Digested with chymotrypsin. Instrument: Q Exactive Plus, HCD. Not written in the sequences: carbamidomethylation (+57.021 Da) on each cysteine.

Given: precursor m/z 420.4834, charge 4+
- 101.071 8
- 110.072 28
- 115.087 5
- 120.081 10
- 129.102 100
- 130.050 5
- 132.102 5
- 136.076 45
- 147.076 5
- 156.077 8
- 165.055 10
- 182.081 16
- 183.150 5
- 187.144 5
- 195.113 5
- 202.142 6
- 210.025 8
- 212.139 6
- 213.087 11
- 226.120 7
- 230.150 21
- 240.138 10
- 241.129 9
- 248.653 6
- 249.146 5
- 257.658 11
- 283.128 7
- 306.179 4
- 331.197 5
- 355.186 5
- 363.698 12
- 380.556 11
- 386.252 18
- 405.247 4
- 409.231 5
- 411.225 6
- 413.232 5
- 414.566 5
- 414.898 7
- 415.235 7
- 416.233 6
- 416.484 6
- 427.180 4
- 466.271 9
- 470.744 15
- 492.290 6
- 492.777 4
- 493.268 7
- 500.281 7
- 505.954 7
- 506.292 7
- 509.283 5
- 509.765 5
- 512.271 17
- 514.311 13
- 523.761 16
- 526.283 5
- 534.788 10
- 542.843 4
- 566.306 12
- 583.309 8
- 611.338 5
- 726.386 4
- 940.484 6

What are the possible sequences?
TRKQPDVDKVTKTY (confident, 99%)

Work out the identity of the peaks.
101.071,imm Q
136.076,imm Y
182.081,y1
241.129,b2-NH3
248.653,b4-H2O++
249.146,b4-NH3++
257.658,b4++
283.128,y2
306.179,b5++
331.197,int. TKT
355.186,b6-NH3++
363.698,b6++
386.252,b3
411.225,y3
413.232,b7++
416.233,precursor-NH3++++
416.484,precursor-NH3++++ isotope
427.180,int. PDVD
466.271,b12+++
470.744,b8++
512.271,y4
514.311,b4
526.283,b9-NH3++
534.788,b9++
583.309,y10++
611.338,y5
726.386,b6
940.484,b8

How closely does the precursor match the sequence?
Calculated m/z: 420.4835; error: -0.3 ppm.

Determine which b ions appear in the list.
b3, b4, b5, b6, b7, b8, b9 and b12.

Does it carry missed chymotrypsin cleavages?
No missed cleavages.